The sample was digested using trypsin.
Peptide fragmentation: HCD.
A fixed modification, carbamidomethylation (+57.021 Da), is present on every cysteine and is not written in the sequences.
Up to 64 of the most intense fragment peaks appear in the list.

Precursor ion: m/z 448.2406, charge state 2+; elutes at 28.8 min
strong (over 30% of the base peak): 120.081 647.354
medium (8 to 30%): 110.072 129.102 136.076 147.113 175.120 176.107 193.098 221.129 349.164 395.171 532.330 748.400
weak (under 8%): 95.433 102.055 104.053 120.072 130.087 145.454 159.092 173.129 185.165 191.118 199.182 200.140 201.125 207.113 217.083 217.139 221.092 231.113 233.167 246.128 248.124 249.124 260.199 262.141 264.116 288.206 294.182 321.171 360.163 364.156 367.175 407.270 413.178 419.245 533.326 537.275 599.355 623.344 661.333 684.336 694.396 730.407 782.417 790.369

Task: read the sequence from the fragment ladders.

The precursor m/z of 448.2406 at charge 2+ translates to a neutral mass of 894.467 Da.

Reading from the C-terminal end, the y series starts at water plus a proton (19.018):
y1 175.120: +156.102 = R
y2 288.206: +113.086 = L/I
y3 419.245: +131.039 = M
y4 532.330: +113.085 = L/I
y5 647.354: +115.024 = D
y6 748.400: +101.046 = T
Last y ion to whole peptide (MH+): 147.07 = F

Start at 1.007 (a proton) and follow the b series from the N-terminus:
b2 249.124: +248.117 = tentatively F + T, order unknown
b3 364.156: +115.032 = D

The matching sequence is FTDLMIR, which has a calculated mass of 894.463 Da. The masses do not tell L from I, so that choice is not read from the ladders.

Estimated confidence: 0.99
Labelled peaks:
120.081: F immonium
647.354: y(5)
748.400: y(6)
532.330: y(4)
221.129: a(2)
175.120: y(1)
419.245: y(3)
249.124: b(2)
217.083: internal TD
288.206: y(2)
104.053: M immonium
231.113: b(2)-H2O
364.156: b(3)